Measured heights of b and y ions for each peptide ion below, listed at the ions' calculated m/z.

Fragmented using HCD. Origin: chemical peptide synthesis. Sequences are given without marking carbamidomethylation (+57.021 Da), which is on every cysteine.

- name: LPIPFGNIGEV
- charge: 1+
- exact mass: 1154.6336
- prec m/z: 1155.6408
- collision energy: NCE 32
211.144, 15 (b2) | 304.150, 2 (y3) | 324.228, 7 (b3) | 417.234, 2 (y4) | 421.281, 5 (b4)
531.277, 2 (y5) | 568.349, 5 (b5) | 588.299, 3 (y6) | 735.367, 2 (y7) | 739.414, 19 (b7)
832.420, 100 (y8) | 852.498, 12 (b8) | 909.519, 2 (b9) | 945.504, 5 (y9) | 1038.562, 6 (b10)
1042.557, 6 (y10)

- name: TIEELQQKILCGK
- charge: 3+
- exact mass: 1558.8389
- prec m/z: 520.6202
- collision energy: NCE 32
147.113, 8 (y1) | 204.134, 14 (y2) | 215.139, 27 (b2) | 344.182, 2 (b3) | 364.165, 22 (y3)
423.747, 1 (y7++) | 473.224, 2 (b4) | 477.249, 18 (y4) | 487.776, 4 (y8++) | 544.318, 25 (y9++)
586.308, 1 (b5) | 590.333, 14 (y5) | 608.840, 19 (y10++) | 673.361, 100 (y11++) | 678.863, 1 (b11++)
718.428, 13 (y6) | 729.903, 7 (y12++) | 846.487, 13 (y7) | 974.545, 8 (y8) | 1087.629, 4 (y9)

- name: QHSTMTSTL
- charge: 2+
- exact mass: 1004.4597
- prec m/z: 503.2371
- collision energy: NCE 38
132.102, 100 (y1) | 233.150, 52 (y2) | 266.125, 33 (b2) | 353.157, 13 (b3) | 454.204, 21 (b4)
585.245, 14 (b5) | 740.349, 9 (y7)

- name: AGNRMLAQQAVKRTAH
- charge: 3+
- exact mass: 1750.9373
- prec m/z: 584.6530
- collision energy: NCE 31
156.077, 100 (y1) | 357.689, 8 (b7++) | 391.735, 13 (y7++) | 421.719, 19 (b8++) | 455.764, 10 (y8++)
484.263, 9 (y4) | 485.748, 20 (b9++) | 521.267, 20 (b10++) | 612.358, 35 (y5) | 643.334, 15 (b6)
677.375, 9 (y12++) | 711.426, 39 (y6) | 712.899, 11 (b13++) | 714.372, 23 (b7) | 782.463, 38 (y7)
798.941, 67 (b15++) | 842.430, 26 (b8) | 910.522, 13 (y8)

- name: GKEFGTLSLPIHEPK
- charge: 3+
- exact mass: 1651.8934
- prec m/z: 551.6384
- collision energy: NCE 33
147.113, 10 (y1) | 186.124, 20 (b2) | 187.108, 1 (y3++) | 244.166, 32 (y2) | 255.637, 2 (y4++)
315.166, 9 (b3) | 360.706, 53 (y6++) | 373.208, 5 (y3) | 410.714, 4 (b8++) | 417.248, 4 (y7++)
460.764, 2 (y8++) | 462.235, 6 (b4) | 510.267, 24 (y4) | 517.306, 3 (y9++) | 519.256, 3 (b5)
567.830, 2 (y10++) | 596.340, 5 (y11++) | 620.304, 10 (b6) | 623.351, 10 (y5) | 640.854, 3 (b12++)
669.874, 5 (y12++) | 705.375, 5 (b13++) | 720.404, 100 (y6) | 733.388, 11 (b7) | 734.396, 8 (y13++)
820.420, 21 (b8) | 833.488, 9 (y7) | 920.520, 16 (y8) | 933.504, 4 (b9) | 1033.604, 3 (y9)
1143.641, 2 (b11) | 1191.673, 2 (y11)

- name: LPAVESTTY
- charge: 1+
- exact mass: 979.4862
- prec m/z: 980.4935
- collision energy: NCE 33
182.081, 3 (y1) | 211.144, 43 (b2) | 282.181, 100 (b3) | 283.129, 15 (y2) | 381.250, 57 (b4)
384.177, 4 (y3) | 471.209, 1 (y4) | 510.292, 63 (b5) | 597.324, 20 (b6) | 600.251, 3 (y5)
698.372, 6 (b7) | 699.320, 3 (y6) | 799.420, 3 (b8) | 867.409, 11 (y8)

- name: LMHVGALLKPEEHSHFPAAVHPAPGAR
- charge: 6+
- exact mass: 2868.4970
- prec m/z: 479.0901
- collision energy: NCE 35
175.119, 12 (y1) | 200.619, 9 (y4++) | 241.133, 2 (b4++) | 245.132, 2 (b2) | 246.156, 1 (y2)
284.664, 8 (y6++) | 303.178, 7 (y3) | 348.530, 3 (y11+++) | 353.193, 9 (y7++) | 382.191, 24 (b3)
400.230, 76 (y4) | 402.727, 1 (y8++) | 438.246, 2 (y9++) | 471.267, 15 (y5) | 473.764, 3 (y10++)
481.259, 4 (b4) | 514.941, 1 (b14+++) | 522.291, 11 (y11++) | 538.281, 3 (b5) | 560.628, 1 (b15+++)
560.950, 2 (y16+++) | 568.320, 100 (y6) | 595.342, 2 (b11++) | 595.825, 2 (y12++) | 609.318, 15 (b6)
609.651, 1 (b16+++) | 636.315, 3 (y18+++) | 659.863, 2 (b12++) | 664.355, 1 (y13++) | 665.680, 1 (b18+++)
705.379, 17 (y7) | 722.402, 9 (b7) | 771.909, 1 (b14++) | 776.400, 1 (y15++) | 804.448, 3 (y8)
835.486, 4 (b8) | 840.438, 1 (b15++) | 840.921, 1 (y16++) | 875.485, 2 (y9) | 913.972, 1 (b16++)
946.522, 2 (y10) | 953.969, 1 (y18++) | 1043.574, 5 (y11) | 1190.643, 1 (y12) | 1318.719, 1 (b12)

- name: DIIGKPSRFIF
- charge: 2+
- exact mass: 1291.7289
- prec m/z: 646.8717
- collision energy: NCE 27
166.086, 5 (y1) | 229.118, 51 (b2) | 279.170, 2 (y2) | 342.202, 19 (b3) | 383.716, 2 (y6++)
399.224, 10 (b4) | 426.239, 1 (y3) | 434.256, 2 (b8++) | 447.763, 6 (y7++) | 476.274, 17 (y8++)
507.790, 7 (b9++) | 527.319, 4 (b5) | 532.816, 54 (y9++) | 564.332, 32 (b10++) | 582.340, 1 (y4)
589.358, 12 (y10++) | 624.372, 1 (b6) | 669.372, 2 (y5) | 711.404, 1 (b7) | 766.425, 100 (y6)
867.505, 1 (b8) | 894.520, 6 (y7) | 951.541, 33 (y8) | 1014.573, 1 (b9) | 1064.625, 8 (y9)
1127.657, 1 (b10)

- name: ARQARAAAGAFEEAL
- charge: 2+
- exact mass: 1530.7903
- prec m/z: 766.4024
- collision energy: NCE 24
132.102, 6 (y1) | 203.139, 7 (y2) | 228.146, 13 (b2) | 398.730, 4 (b8++) | 461.224, 4 (y4)
462.760, 4 (b10++) | 536.294, 6 (b11++) | 583.342, 6 (b5) | 600.815, 70 (b12++) | 654.379, 3 (b6)
665.337, 100 (b13++) | 700.855, 50 (b14++) | 730.884, 7 (y14++) | 949.463, 4 (y10) | 1304.659, 14 (y13)

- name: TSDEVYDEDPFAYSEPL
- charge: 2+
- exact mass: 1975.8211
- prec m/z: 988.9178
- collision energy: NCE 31
132.102, 3 (y1) | 189.087, 1 (b2) | 229.155, 100 (y2) | 304.114, 2 (b3) | 433.157, 8 (b4)
532.225, 6 (b5) | 695.288, 4 (b6) | 810.315, 3 (b7) | 923.451, 1 (y8) | 939.358, 2 (b8)
1054.385, 4 (b9) | 1298.506, 1 (b11) | 1369.543, 3 (b12)

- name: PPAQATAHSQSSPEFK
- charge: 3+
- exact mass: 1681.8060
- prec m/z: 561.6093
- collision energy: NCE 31
147.113, 48 (y1) | 195.113, 6 (b2) | 266.150, 4 (b3) | 294.181, 98 (y2) | 387.698, 38 (b8++)
394.208, 6 (b4) | 431.214, 28 (b9++) | 465.246, 5 (b5) | 495.244, 22 (b10++) | 520.277, 29 (y4)
523.749, 17 (y9++) | 538.760, 15 (b11++) | 559.267, 5 (y10++) | 566.293, 5 (b6) | 582.276, 25 (b12++)
607.309, 11 (y5) | 609.791, 5 (y11++) | 630.802, 3 (b13++) | 637.330, 44 (b7) | 645.310, 13 (y12++)
694.341, 30 (y6) | 695.323, 100 (b14++) | 709.339, 19 (y13++) | 744.857, 34 (y14++) | 768.857, 9 (b15++)
774.389, 13 (b8) | 793.384, 71 (y15++) | 822.399, 11 (y7) | 861.421, 5 (b9) | 909.431, 49 (y8)
989.480, 4 (b10) | 1046.490, 5 (y9) | 1117.527, 4 (y10) | 1163.544, 7 (b12) | 1218.575, 3 (y11)
1289.612, 3 (y12)

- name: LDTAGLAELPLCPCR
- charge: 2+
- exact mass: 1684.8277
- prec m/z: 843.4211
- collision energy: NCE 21
175.119, 2 (y1) | 229.118, 1 (b2) | 330.166, 3 (b3) | 335.150, 1 (y2) | 401.203, 2 (b4)
432.202, 22 (y3) | 458.225, 7 (b5) | 458.231, 7 (y7++) | 571.309, 16 (b6) | 592.233, 8 (y4)
642.346, 13 (b7) | 678.842, 2 (y12++) | 705.317, 2 (y5) | 729.366, 5 (y13++) | 771.388, 22 (b8)
802.370, 100 (y6) | 884.472, 35 (b9) | 915.454, 28 (y7) | 981.525, 1 (b10) | 1044.496, 30 (y8)
1094.609, 2 (b11) | 1115.534, 37 (y9) | 1228.618, 5 (y10) | 1254.640, 9 (b12) | 1285.639, 11 (y11)
1356.676, 1 (y12) | 1511.723, 1 (b14)

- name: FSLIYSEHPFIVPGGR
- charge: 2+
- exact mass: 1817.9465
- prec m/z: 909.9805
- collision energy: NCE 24
175.119, 8 (y1) | 348.192, 17 (b3) | 386.215, 94 (y4) | 461.276, 11 (b4) | 485.283, 27 (y5)
598.315, 8 (y11++) | 598.367, 8 (y6) | 624.339, 5 (b5) | 679.846, 19 (y12++) | 736.388, 14 (y13++)
745.436, 6 (y7) | 792.930, 11 (y14++) | 840.414, 7 (b7) | 842.488, 100 (y8) | 977.473, 49 (b8)
979.547, 30 (y9) | 1108.590, 12 (y10) | 1195.622, 31 (y11) | 1221.594, 5 (b10) | 1334.678, 18 (b11)
1358.685, 32 (y12) | 1433.746, 44 (b12) | 1471.769, 5 (y13)

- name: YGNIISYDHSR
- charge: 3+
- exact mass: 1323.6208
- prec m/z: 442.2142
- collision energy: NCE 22
175.119, 2 (y1) | 200.109, 5 (y3++) | 221.092, 41 (b2) | 257.622, 3 (y4++) | 262.151, 5 (y2)
335.135, 29 (b3) | 339.154, 10 (y5++) | 382.670, 41 (y6++) | 399.210, 11 (y3) | 439.212, 100 (y7++)
448.219, 10 (b4) | 495.754, 28 (y8++) | 514.237, 10 (y4) | 532.246, 1 (b9++) | 552.775, 41 (y9++)
561.303, 1 (b5) | 575.762, 1 (b10++) | 581.286, 92 (y10++) | 648.335, 1 (b6) | 677.300, 10 (y5)
764.332, 35 (y6) | 877.416, 15 (y7) | 990.500, 1 (y8)